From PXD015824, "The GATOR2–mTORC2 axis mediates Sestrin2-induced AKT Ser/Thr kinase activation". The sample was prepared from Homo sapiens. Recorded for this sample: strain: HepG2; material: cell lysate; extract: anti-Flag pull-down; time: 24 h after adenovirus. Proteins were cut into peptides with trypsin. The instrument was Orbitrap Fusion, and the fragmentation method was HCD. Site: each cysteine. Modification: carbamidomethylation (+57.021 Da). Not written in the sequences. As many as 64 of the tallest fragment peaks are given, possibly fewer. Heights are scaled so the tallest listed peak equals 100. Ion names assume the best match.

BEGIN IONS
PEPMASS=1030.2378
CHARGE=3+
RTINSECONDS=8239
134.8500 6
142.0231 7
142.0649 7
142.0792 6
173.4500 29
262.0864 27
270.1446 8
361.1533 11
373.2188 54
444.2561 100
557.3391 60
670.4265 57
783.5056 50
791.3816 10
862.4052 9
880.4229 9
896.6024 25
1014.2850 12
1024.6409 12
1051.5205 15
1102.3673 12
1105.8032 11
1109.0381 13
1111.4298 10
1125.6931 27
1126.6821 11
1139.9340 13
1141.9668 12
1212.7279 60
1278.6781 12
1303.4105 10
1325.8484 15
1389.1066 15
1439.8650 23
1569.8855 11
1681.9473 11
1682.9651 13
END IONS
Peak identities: 373.22 is y3, 444.26 is y4, 557.34 is y5, 670.43 is y6, 783.51 is y7, 896.60 is y8, 1024.64 is y9, 1125.69 is y10, 1212.73 is y11, 1439.87 is y13, 262.09 is b2, 361.15 is b3, 880.42 is b8, 791.38 is b7-H2O, 862.41 is b8-H2O, 270.14 is int(APT)
Top hit: TCVFSTIALDSLVLENLSTQILILAPTR
Confidence: good
Other contenders: none in contention
Mods: only the fixed ones; Formula: C138H234N34O43S; Monoisotopic mass: 3087.6890 Da; Mass error: +0.8 ppm; Bond coverage: 13 of 27; Protein: Probable ATP-dependent RNA helicase DDX20 (DDX20, Q9UHI6); Location: 113-140; Neutral mass: 3087.692 Da; Residues whose order the peaks leave open: T1-C2, F4-A8, L9-E15, N16-L17, P26-R28